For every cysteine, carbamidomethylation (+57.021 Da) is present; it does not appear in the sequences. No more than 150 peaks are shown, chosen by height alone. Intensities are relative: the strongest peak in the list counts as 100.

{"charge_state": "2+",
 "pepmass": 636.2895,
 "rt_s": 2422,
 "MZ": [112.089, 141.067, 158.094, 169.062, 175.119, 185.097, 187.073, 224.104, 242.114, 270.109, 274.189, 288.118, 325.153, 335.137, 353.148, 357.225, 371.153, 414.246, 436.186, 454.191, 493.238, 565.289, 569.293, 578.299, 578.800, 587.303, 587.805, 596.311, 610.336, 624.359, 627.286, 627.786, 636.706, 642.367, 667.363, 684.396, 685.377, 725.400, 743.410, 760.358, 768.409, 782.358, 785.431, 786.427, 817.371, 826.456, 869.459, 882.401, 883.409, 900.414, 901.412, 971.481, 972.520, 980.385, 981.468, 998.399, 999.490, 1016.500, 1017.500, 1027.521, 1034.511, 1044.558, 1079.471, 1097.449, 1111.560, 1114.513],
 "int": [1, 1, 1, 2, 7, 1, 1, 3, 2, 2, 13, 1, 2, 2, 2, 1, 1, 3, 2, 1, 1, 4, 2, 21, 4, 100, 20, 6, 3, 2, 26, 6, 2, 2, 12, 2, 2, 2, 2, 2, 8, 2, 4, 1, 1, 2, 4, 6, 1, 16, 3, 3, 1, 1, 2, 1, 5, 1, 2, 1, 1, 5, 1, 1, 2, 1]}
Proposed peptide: EGTTTGGRGT(+79.97)VR
Reliability: 99%
Molecular formula: C46H83N18O22P
Calculated mass: 1270.5667 Da
Share of listed intensity explained: 67%
Precursor neutral mass: 1270.564 Da
Annotation: 175.119: y1 +R, 274.189: y2 +V, 782.358: y7, 187.073: b2 +EG, 288.118: b3 +T, 760.358: b8, 817.371: b9 +G, 998.399: b10 +T(+79.97), 1097.449: b11 +V, 158.094: y1-17, 357.225: y3-98, 414.246: y4-98, 684.396: y7-98, 785.431: y8-98, 1044.558: y11-98, 169.062: b2-18, 270.109: b3-18, 371.153: b4-18, 900.414: b10-98, 980.385: b10-18, 999.490: b11-98, 1079.471: b11-18, 587.303: precursor-98^2, 627.286: precursor-18^2, 587.805: precursor-98^2 iso1, 627.786: precursor-18^2 iso1, 901.412: b10-98 iso1

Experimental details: Taxon: Arabidopsis thaliana. Proteins were subjected to digestion with trypsin. The instrument used was TripleTOF 5600.